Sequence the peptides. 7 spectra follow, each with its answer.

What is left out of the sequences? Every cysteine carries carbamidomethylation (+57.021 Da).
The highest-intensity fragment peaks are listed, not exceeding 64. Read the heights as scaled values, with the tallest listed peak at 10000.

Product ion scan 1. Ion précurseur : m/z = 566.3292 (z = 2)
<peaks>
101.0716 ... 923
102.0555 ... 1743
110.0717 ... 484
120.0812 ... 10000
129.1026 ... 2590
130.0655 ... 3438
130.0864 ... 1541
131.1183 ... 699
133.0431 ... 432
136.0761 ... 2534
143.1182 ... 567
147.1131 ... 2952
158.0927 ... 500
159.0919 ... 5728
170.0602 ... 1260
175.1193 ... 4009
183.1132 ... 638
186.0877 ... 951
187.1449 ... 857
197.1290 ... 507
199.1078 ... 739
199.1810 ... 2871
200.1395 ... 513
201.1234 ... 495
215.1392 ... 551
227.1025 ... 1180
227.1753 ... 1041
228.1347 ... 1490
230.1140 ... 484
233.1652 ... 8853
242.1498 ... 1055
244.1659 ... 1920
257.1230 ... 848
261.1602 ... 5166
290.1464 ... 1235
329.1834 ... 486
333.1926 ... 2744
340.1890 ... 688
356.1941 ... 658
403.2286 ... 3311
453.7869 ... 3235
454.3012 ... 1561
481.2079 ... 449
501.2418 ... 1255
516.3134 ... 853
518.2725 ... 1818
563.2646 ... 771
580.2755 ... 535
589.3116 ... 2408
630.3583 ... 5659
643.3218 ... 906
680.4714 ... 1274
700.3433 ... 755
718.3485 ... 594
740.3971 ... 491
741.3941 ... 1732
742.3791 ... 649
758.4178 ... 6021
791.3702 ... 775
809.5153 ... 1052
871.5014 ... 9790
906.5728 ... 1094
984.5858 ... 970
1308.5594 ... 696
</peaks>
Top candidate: FLLQNLIDR
Conf.: 99%
Mods: none | Mass error: -0.8 ppm | Cleavages seen: 8 of 8 | Neutral mass: 1130.644 Da
Annotation:
<peaks>
101.0716 ... 923 imm Q
102.0555 ... 1743 ?
110.0717 ... 484 ?
120.0812 ... 10000 imm F
129.1026 ... 2590 ?
130.0655 ... 3438 ?
130.0864 ... 1541 ?
131.1183 ... 699 ?
133.0431 ... 432 ?
136.0761 ... 2534 ?
143.1182 ... 567 ?
147.1131 ... 2952 ?
158.0927 ... 500 y1-NH3
159.0919 ... 5728 ?
170.0602 ... 1260 ?
175.1193 ... 4009 y1
183.1132 ... 638 ?
186.0877 ... 951 ?
187.1449 ... 857 ?
197.1290 ... 507 ?
199.1078 ... 739 ?
199.1810 ... 2871 int(LL-CO)
200.1395 ... 513 int(NL-CO)
201.1234 ... 495 ?
215.1392 ... 551 ?
227.1025 ... 1180 ?
227.1753 ... 1041 int(LL)
228.1347 ... 1490 int(NL)
230.1140 ... 484 ?
233.1652 ... 8853 a2
242.1498 ... 1055 int(LQ)
244.1659 ... 1920 ?
257.1230 ... 848 ?
261.1602 ... 5166 b2
290.1464 ... 1235 y2
329.1834 ... 486 ?
333.1926 ... 2744 ?
340.1890 ... 688 ?
356.1941 ... 658 int(LQN)
403.2286 ... 3311 y3
453.7869 ... 3235 ?
454.3012 ... 1561 ?
481.2079 ... 449 ?
501.2418 ... 1255 ?
516.3134 ... 853 y4
518.2725 ... 1818 ?
563.2646 ... 771 ?
580.2755 ... 535 ?
589.3116 ... 2408 ?
630.3583 ... 5659 y5
643.3218 ... 906 ?
680.4714 ... 1274 ?
700.3433 ... 755 ?
718.3485 ... 594 ?
740.3971 ... 491 ?
741.3941 ... 1732 y6-NH3
742.3791 ... 649 ?
758.4178 ... 6021 y6
791.3702 ... 775 ?
809.5153 ... 1052 ?
871.5014 ... 9790 y7
906.5728 ... 1094 ?
984.5858 ... 970 y8
1308.5594 ... 696 ?
</peaks>

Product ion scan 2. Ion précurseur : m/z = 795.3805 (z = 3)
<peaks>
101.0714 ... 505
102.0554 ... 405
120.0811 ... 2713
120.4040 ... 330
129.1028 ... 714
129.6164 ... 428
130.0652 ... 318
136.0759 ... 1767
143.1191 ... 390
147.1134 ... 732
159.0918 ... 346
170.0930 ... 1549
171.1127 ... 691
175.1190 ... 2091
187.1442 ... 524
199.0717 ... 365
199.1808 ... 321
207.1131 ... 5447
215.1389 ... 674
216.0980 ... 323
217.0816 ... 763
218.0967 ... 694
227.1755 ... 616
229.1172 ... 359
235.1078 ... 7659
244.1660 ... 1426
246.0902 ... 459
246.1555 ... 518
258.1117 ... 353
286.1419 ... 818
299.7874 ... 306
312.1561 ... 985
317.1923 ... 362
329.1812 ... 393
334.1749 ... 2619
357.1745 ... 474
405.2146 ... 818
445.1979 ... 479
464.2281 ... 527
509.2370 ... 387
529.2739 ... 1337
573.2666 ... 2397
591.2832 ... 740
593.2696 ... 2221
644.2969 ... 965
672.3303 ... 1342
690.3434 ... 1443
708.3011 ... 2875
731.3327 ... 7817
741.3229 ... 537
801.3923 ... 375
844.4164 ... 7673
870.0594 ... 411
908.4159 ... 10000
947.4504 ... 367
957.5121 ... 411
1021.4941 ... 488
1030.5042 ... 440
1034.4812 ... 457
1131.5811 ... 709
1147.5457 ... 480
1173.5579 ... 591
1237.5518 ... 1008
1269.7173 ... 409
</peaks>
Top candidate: SFVADAVQSEIDTLISDEM[Oxidation]AAR
Conf.: 99%
Mods: oxidation on M19 | Mass error: -0.7 ppm | Cleavages seen: 15 of 21 | Neutral mass: 2383.120 Da
Annotation:
<peaks>
101.0714 ... 505 imm Q
102.0554 ... 405 imm E
120.0811 ... 2713 imm F
120.4040 ... 330 ?
129.1028 ... 714 ?
129.6164 ... 428 ?
130.0652 ... 318 ?
136.0759 ... 1767 ?
143.1191 ... 390 int(VA-CO)
147.1134 ... 732 ?
159.0918 ... 346 ?
170.0930 ... 1549 ?
171.1127 ... 691 int(VA)
175.1190 ... 2091 y1
187.1442 ... 524 int(TL-CO)
199.0717 ... 365 int(SE-H2O)
199.1808 ... 321 int(LI-CO)
207.1131 ... 5447 a2
215.1389 ... 674 int(TL)
216.0980 ... 323 int(QS)
217.0816 ... 763 int(SE)
218.0967 ... 694 ?
227.1755 ... 616 int(LI)
229.1172 ... 359 int(ID)
235.1078 ... 7659 b2
244.1660 ... 1426 ?
246.0902 ... 459 ?
246.1555 ... 518 y2
258.1117 ... 353 ?
286.1419 ... 818 int(VAD)
299.7874 ... 306 ?
312.1561 ... 985 ?
317.1923 ... 362 y3
329.1812 ... 393 ?
334.1749 ... 2619 b3
357.1745 ... 474 int(VADA)
405.2146 ... 818 b4
445.1979 ... 479 ?
464.2281 ... 527 y4
509.2370 ... 387 ?
529.2739 ... 1337 y5-CH4SO
573.2666 ... 2397 b6-H2O
591.2832 ... 740 b6
593.2696 ... 2221 y5
644.2969 ... 965 y6-CH4SO
672.3303 ... 1342 b7-H2O
690.3434 ... 1443 b7
708.3011 ... 2875 y6
731.3327 ... 7817 y7-CH4SO
741.3229 ... 537 ?
801.3923 ... 375 ?
844.4164 ... 7673 y8-CH4SO
870.0594 ... 411 ?
908.4159 ... 10000 y8
947.4504 ... 367 ?
957.5121 ... 411 ?
1021.4941 ... 488 y9
1030.5042 ... 440 ?
1034.4812 ... 457 b10
1131.5811 ... 709 ?
1147.5457 ... 480 b11
1173.5579 ... 591 ?
1237.5518 ... 1008 ?
1269.7173 ... 409 ?
</peaks>

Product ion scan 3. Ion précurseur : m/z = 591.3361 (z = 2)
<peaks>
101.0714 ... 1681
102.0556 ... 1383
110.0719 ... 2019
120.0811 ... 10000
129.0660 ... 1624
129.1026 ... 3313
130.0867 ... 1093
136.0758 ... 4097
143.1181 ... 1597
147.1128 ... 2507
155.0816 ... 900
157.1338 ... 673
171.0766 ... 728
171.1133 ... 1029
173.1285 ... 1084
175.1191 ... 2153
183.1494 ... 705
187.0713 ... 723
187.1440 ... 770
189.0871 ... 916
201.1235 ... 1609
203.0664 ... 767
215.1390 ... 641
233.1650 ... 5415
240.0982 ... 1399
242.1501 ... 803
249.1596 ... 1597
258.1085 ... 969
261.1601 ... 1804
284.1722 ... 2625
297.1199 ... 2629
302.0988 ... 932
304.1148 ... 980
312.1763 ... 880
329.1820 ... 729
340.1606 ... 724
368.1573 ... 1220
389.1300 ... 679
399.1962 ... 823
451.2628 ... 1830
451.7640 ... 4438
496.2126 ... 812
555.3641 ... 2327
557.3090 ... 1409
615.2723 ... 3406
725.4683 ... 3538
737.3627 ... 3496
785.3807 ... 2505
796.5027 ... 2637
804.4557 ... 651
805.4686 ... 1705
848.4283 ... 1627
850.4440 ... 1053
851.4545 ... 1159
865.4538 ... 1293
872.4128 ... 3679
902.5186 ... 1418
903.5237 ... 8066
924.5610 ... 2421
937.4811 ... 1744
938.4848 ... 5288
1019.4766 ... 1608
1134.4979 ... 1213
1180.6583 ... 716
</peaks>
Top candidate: EQGAAGLGPLLR
Conf.: 90%
Mods: none | Mass error: +1.0 ppm | Cleavages seen: 5 of 11 | Neutral mass: 1180.658 Da
Annotation:
<peaks>
101.0714 ... 1681 imm Q
102.0556 ... 1383 a1
110.0719 ... 2019 ?
120.0811 ... 10000 ?
129.0660 ... 1624 ?
129.1026 ... 3313 ?
130.0867 ... 1093 ?
136.0758 ... 4097 ?
143.1181 ... 1597 ?
147.1128 ... 2507 ?
155.0816 ... 900 ?
157.1338 ... 673 ?
171.0766 ... 728 ?
171.1133 ... 1029 ?
173.1285 ... 1084 ?
175.1191 ... 2153 y1
183.1494 ... 705 ?
187.0713 ... 723 ?
187.1440 ... 770 ?
189.0871 ... 916 ?
201.1235 ... 1609 ?
203.0664 ... 767 ?
215.1390 ... 641 ?
233.1650 ... 5415 ?
240.0982 ... 1399 b2-H2O
242.1501 ... 803 ?
249.1596 ... 1597 ?
258.1085 ... 969 b2
261.1601 ... 1804 ?
284.1722 ... 2625 ?
297.1199 ... 2629 b3-H2O
302.0988 ... 932 ?
304.1148 ... 980 ?
312.1763 ... 880 ?
329.1820 ... 729 ?
340.1606 ... 724 ?
368.1573 ... 1220 b4-H2O
389.1300 ... 679 ?
399.1962 ... 823 ?
451.2628 ... 1830 ?
451.7640 ... 4438 ?
496.2126 ... 812 b6-H2O
555.3641 ... 2327 y5
557.3090 ... 1409 ?
615.2723 ... 3406 ?
725.4683 ... 3538 y7
737.3627 ... 3496 ?
785.3807 ... 2505 ?
796.5027 ... 2637 y8
804.4557 ... 651 ?
805.4686 ... 1705 ?
848.4283 ... 1627 ?
850.4440 ... 1053 ?
851.4545 ... 1159 ?
865.4538 ... 1293 ?
872.4128 ... 3679 ?
902.5186 ... 1418 ?
903.5237 ... 8066 ?
924.5610 ... 2421 y10
937.4811 ... 1744 ?
938.4848 ... 5288 ?
1019.4766 ... 1608 ?
1134.4979 ... 1213 ?
1180.6583 ... 716 ?
</peaks>

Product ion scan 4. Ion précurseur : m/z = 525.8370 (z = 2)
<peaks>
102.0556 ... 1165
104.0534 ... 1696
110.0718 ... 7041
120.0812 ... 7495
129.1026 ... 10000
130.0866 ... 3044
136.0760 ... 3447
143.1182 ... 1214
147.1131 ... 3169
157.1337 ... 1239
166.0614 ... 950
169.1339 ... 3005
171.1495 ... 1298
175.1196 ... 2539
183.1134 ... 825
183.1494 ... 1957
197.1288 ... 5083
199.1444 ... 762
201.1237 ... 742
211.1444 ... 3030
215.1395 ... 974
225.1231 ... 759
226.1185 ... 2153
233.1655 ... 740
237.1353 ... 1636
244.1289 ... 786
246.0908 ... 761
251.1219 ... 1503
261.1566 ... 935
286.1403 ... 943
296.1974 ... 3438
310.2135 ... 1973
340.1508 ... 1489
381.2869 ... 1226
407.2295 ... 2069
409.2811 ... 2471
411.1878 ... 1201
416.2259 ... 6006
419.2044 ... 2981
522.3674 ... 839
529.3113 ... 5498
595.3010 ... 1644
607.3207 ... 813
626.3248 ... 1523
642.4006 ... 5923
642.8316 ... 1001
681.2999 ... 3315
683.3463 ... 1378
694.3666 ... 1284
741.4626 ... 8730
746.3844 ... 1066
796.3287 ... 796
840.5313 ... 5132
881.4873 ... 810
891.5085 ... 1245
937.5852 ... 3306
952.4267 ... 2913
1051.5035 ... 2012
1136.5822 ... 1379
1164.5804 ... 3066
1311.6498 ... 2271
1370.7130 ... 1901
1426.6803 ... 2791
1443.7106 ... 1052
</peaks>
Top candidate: LPVVLLGPSR
Conf.: 99%
Mods: none | Mass error: -0.3 ppm | Cleavages seen: 7 of 9 | Neutral mass: 1049.659 Da
Annotation:
<peaks>
102.0556 ... 1165 ?
104.0534 ... 1696 ?
110.0718 ... 7041 ?
120.0812 ... 7495 ?
129.1026 ... 10000 ?
130.0866 ... 3044 ?
136.0760 ... 3447 ?
143.1182 ... 1214 ?
147.1131 ... 3169 ?
157.1337 ... 1239 ?
166.0614 ... 950 ?
169.1339 ... 3005 ?
171.1495 ... 1298 ?
175.1196 ... 2539 y1
183.1134 ... 825 ?
183.1494 ... 1957 a2
197.1288 ... 5083 ?
199.1444 ... 762 ?
201.1237 ... 742 ?
211.1444 ... 3030 b2
215.1395 ... 974 ?
225.1231 ... 759 ?
226.1185 ... 2153 ?
233.1655 ... 740 ?
237.1353 ... 1636 ?
244.1289 ... 786 ?
246.0908 ... 761 ?
251.1219 ... 1503 ?
261.1566 ... 935 ?
286.1403 ... 943 ?
296.1974 ... 3438 int(PVV)
310.2135 ... 1973 b3
340.1508 ... 1489 ?
381.2869 ... 1226 a4
407.2295 ... 2069 ?
409.2811 ... 2471 b4
411.1878 ... 1201 ?
416.2259 ... 6006 y4
419.2044 ... 2981 ?
522.3674 ... 839 b5
529.3113 ... 5498 y5
595.3010 ... 1644 ?
607.3207 ... 813 ?
626.3248 ... 1523 ?
642.4006 ... 5923 y6
642.8316 ... 1001 ?
681.2999 ... 3315 ?
683.3463 ... 1378 ?
694.3666 ... 1284 ?
741.4626 ... 8730 y7
746.3844 ... 1066 ?
796.3287 ... 796 ?
840.5313 ... 5132 y8
881.4873 ... 810 ?
891.5085 ... 1245 ?
937.5852 ... 3306 y9
952.4267 ... 2913 ?
1051.5035 ... 2012 ?
1136.5822 ... 1379 ?
1164.5804 ... 3066 ?
1311.6498 ... 2271 ?
1370.7130 ... 1901 ?
1426.6803 ... 2791 ?
1443.7106 ... 1052 ?
</peaks>

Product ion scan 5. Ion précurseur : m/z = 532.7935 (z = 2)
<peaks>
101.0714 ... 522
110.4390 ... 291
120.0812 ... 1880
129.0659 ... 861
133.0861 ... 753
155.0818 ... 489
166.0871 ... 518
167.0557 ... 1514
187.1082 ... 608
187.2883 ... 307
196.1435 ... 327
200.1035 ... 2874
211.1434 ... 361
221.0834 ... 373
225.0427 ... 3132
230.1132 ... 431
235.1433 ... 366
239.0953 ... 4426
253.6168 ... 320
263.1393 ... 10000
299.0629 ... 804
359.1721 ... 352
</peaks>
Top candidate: GAALFTQLPF
Conf.: 90%
Mods: none | Mass error: +2.1 ppm | Cleavages seen: 4 of 9 | Neutral mass: 1063.572 Da
Annotation:
<peaks>
101.0714 ... 522 a2
110.4390 ... 291 ?
120.0812 ... 1880 imm F
129.0659 ... 861 b2
133.0861 ... 753 ?
155.0818 ... 489 ?
166.0871 ... 518 y1
167.0557 ... 1514 ?
187.1082 ... 608 ?
187.2883 ... 307 ?
196.1435 ... 327 ?
200.1035 ... 2874 b3
211.1434 ... 361 int(LP)
221.0834 ... 373 ?
225.0427 ... 3132 ?
230.1132 ... 431 int(TQ)
235.1433 ... 366 ?
239.0953 ... 4426 ?
253.6168 ... 320 ?
263.1393 ... 10000 y2
299.0629 ... 804 ?
359.1721 ... 352 ?
</peaks>

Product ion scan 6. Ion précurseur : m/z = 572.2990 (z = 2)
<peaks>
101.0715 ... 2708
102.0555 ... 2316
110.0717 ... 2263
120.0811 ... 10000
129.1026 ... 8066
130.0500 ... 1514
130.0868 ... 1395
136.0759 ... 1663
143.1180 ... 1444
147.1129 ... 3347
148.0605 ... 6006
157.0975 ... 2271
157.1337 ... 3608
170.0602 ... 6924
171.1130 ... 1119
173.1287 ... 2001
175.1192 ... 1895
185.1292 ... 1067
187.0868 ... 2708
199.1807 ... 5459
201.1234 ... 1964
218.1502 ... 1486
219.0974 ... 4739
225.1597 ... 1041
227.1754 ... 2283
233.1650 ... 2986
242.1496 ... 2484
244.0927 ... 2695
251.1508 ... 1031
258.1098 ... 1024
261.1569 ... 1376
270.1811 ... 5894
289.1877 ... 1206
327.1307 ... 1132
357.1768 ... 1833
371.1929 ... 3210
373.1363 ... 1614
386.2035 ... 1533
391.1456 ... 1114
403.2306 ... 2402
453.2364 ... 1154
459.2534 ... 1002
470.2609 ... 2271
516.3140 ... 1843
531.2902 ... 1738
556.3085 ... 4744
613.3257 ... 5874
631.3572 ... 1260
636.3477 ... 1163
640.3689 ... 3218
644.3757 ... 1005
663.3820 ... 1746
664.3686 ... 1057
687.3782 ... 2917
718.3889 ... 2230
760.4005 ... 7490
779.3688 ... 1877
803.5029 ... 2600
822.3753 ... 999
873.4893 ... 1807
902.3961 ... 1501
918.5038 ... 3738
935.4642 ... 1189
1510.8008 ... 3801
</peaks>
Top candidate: IQEVLGIGDAE
Conf.: 99%
Mods: none | Mass error: +1.3 ppm | Cleavages seen: 7 of 10 | Neutral mass: 1142.583 Da
Annotation:
<peaks>
101.0715 ... 2708 imm Q
102.0555 ... 2316 imm E
110.0717 ... 2263 ?
120.0811 ... 10000 ?
129.1026 ... 8066 ?
130.0500 ... 1514 y1-H2O
130.0868 ... 1395 ?
136.0759 ... 1663 ?
143.1180 ... 1444 ?
147.1129 ... 3347 ?
148.0605 ... 6006 y1
157.0975 ... 2271 ?
157.1337 ... 3608 ?
170.0602 ... 6924 ?
171.1130 ... 1119 ?
173.1287 ... 2001 ?
175.1192 ... 1895 ?
185.1292 ... 1067 ?
187.0868 ... 2708 ?
199.1807 ... 5459 ?
201.1234 ... 1964 ?
218.1502 ... 1486 ?
219.0974 ... 4739 y2
225.1597 ... 1041 ?
227.1754 ... 2283 ?
233.1650 ... 2986 ?
242.1496 ... 2484 b2
244.0927 ... 2695 ?
251.1508 ... 1031 ?
258.1098 ... 1024 ?
261.1569 ... 1376 ?
270.1811 ... 5894 ?
289.1877 ... 1206 ?
327.1307 ... 1132 ?
357.1768 ... 1833 ?
371.1929 ... 3210 b3
373.1363 ... 1614 y4-H2O
386.2035 ... 1533 ?
391.1456 ... 1114 y4
403.2306 ... 2402 ?
453.2364 ... 1154 b4-NH3
459.2534 ... 1002 ?
470.2609 ... 2271 b4
516.3140 ... 1843 ?
531.2902 ... 1738 ?
556.3085 ... 4744 ?
613.3257 ... 5874 ?
631.3572 ... 1260 ?
636.3477 ... 1163 ?
640.3689 ... 3218 b6
644.3757 ... 1005 ?
663.3820 ... 1746 ?
664.3686 ... 1057 ?
687.3782 ... 2917 ?
718.3889 ... 2230 ?
760.4005 ... 7490 ?
779.3688 ... 1877 ?
803.5029 ... 2600 ?
822.3753 ... 999 ?
873.4893 ... 1807 ?
902.3961 ... 1501 ?
918.5038 ... 3738 ?
935.4642 ... 1189 ?
1510.8008 ... 3801 ?
</peaks>

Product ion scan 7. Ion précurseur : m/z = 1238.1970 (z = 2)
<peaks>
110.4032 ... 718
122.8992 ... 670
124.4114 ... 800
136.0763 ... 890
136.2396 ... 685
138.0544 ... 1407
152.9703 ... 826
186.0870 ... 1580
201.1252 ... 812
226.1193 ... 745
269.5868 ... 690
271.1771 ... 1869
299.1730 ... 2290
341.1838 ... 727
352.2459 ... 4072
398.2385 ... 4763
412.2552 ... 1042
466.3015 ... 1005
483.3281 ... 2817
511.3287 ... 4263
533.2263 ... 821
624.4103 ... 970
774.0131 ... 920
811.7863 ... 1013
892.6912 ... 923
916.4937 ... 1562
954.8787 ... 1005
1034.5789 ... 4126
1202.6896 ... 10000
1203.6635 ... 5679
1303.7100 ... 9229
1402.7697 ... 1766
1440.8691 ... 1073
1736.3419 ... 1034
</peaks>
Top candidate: AGGIVLLGSFSAVTPAPLLATYAGTK
Conf.: 90%
Mods: none | Mass error: +0.4 ppm | Cleavages seen: 9 of 25 | Neutral mass: 2474.379 Da
Annotation:
<peaks>
110.4032 ... 718 ?
122.8992 ... 670 ?
124.4114 ... 800 ?
136.0763 ... 890 imm Y
136.2396 ... 685 ?
138.0544 ... 1407 ?
152.9703 ... 826 ?
186.0870 ... 1580 b3
201.1252 ... 812 int(VT)
226.1193 ... 745 ?
269.5868 ... 690 ?
271.1771 ... 1869 a4
299.1730 ... 2290 b4
341.1838 ... 727 ?
352.2459 ... 4072 ?
398.2385 ... 4763 b5
412.2552 ... 1042 ?
466.3015 ... 1005 ?
483.3281 ... 2817 a6
511.3287 ... 4263 b6
533.2263 ... 821 ?
624.4103 ... 970 b7
774.0131 ... 920 ?
811.7863 ... 1013 ?
892.6912 ... 923 ?
916.4937 ... 1562 ?
954.8787 ... 1005 ?
1034.5789 ... 4126 y10
1202.6896 ... 10000 y12
1203.6635 ... 5679 ?
1303.7100 ... 9229 y13
1402.7697 ... 1766 y14
1440.8691 ... 1073 ?
1736.3419 ... 1034 ?
</peaks>

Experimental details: The sample material stems from Trypanosoma brucei. Protease for the digest: trypsin. The mass spectrometer used for acquisition was Q Exactive. These are deconvoluted peaks, so an ion of higher charge, the precursor included, can appear at its 1+ m/z.